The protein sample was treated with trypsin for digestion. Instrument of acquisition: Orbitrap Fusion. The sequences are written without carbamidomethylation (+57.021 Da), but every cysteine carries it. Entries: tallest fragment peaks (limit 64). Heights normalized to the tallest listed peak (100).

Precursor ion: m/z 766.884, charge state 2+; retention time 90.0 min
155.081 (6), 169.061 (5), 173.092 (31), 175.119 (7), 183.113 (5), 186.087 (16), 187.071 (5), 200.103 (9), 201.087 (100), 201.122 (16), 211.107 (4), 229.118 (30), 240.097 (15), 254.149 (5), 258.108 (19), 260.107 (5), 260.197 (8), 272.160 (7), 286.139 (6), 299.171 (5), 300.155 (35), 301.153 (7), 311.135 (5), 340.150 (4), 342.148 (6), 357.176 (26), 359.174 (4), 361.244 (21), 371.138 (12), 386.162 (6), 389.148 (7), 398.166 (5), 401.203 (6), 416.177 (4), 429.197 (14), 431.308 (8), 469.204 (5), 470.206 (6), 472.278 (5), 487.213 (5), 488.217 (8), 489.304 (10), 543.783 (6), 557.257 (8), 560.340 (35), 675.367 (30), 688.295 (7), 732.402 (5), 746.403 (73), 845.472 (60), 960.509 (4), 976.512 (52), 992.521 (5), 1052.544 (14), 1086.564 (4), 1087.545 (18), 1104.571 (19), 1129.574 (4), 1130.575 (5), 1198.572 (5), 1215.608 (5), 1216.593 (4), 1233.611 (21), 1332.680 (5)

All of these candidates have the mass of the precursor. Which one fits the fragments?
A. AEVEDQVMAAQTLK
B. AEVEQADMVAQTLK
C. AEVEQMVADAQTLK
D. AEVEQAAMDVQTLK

(C)

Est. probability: 99%
Assignments:
m/z 260.197: y2
m/z 361.244: y3
m/z 489.304: y4
m/z 560.340: y5
m/z 675.367: y6
m/z 746.403: y7
m/z 845.472: y8
m/z 976.512: y9
m/z 1104.571: y10
m/z 1233.611: y11
m/z 1332.680: y12
m/z 201.087: b2
m/z 300.155: b3
m/z 429.197: b4
m/z 557.257: b5
m/z 688.295: b6
m/z 472.278: y4-NH3
m/z 1086.564: y10-H2O
m/z 1087.545: y10-NH3
m/z 543.783: y10-H2O++
m/z 1215.608: y11-H2O
m/z 1216.593: y11-NH3
m/z 173.092: a2
m/z 272.160: a3
m/z 401.203: a4
m/z 187.071: int. AD
m/z 201.122: int. EV-CO
m/z 211.107: int. EV-H2O
m/z 229.118: int. EV
m/z 240.097: int. EQ-H2O
m/z 258.108: int. EQ
m/z 260.107: int. QM
m/z 286.139: int. VAD
m/z 357.176: int. VEQ
m/z 359.174: int. QMV
m/z 371.138: int. EQM-H2O
m/z 389.148: int. EQM
m/z 488.217: int. VEQM
Probable second peptide in the scan: AQSEGGDDEPAAADARPSDDDIVDAEFEDLGEDKRK (5+), giving b2 200.103, b4 416.177, y3 431.308, y6 732.402, y8 960.509